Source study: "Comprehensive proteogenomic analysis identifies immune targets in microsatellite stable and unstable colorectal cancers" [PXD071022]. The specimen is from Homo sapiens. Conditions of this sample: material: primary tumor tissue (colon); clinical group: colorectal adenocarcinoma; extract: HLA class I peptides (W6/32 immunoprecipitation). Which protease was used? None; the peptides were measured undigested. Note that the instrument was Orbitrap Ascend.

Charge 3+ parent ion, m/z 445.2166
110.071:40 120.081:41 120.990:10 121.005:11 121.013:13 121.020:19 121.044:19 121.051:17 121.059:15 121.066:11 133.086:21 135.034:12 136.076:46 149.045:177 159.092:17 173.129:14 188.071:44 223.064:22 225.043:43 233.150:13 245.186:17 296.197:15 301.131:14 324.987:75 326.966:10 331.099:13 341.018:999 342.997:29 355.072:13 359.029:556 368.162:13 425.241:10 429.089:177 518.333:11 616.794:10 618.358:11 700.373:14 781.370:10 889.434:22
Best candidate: TSNHLLYHYW
Estimated confidence: highly likely, 90%
Molecular formula: C64H84N16O16
Share of listed intensity explained: 5%
Bond coverage: 3 of 9
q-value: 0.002
Taxon: Homo sapiens
Peak assignments: 110.071 immonium H, 136.076 immonium Y, 159.092 immonium W, 368.162 y2, 616.794 y9²⁺, 781.370 y5